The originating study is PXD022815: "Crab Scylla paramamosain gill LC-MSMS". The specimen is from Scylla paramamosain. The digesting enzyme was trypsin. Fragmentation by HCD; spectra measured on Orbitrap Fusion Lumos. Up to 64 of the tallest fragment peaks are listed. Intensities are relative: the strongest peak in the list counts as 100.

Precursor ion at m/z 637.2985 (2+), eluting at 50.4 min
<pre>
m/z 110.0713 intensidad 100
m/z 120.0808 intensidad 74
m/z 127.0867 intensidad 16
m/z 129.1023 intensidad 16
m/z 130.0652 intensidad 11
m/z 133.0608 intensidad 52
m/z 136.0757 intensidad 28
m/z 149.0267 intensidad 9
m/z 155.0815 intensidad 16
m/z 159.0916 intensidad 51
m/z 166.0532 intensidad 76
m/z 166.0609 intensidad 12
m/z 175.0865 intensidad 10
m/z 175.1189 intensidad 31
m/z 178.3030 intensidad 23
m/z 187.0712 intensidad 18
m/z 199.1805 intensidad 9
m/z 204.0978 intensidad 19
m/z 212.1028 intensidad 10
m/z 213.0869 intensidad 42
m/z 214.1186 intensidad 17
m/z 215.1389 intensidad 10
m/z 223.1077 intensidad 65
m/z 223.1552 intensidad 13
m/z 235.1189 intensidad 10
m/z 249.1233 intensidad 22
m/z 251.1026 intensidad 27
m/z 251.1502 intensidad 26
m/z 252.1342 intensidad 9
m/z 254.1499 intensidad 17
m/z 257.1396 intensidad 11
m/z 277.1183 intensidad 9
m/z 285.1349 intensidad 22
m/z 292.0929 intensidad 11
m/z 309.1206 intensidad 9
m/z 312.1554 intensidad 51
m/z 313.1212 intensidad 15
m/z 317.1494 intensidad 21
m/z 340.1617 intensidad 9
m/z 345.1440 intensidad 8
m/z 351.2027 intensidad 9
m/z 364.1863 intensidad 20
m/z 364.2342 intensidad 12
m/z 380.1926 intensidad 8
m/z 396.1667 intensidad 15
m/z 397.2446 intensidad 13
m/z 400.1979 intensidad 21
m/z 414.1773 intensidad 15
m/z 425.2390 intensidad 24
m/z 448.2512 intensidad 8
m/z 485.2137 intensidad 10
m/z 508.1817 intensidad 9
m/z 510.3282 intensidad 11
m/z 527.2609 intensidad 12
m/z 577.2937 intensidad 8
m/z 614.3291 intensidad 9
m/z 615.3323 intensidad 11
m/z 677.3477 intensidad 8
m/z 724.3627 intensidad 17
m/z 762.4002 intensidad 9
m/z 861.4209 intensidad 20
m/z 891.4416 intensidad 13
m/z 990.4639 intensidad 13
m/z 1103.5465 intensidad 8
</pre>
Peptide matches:
1. SYIIHFEAFM[Oxidation], 45%
Observed mass: 1272.582 Da
Peak assignments: 110.0713: imm H; 120.0808: imm F; 136.0757: imm Y; 166.0532: y1; 223.1077: a2; 249.1233: y2-CH4SO; 251.1026: b2; 313.1212: y2; 364.1863: b3; 364.2342: int IIH; 396.1667: int HFE-H2O; 414.1773: int HFE; 485.2137: int HFEA; 527.2609: int IHFE; 614.3291: b5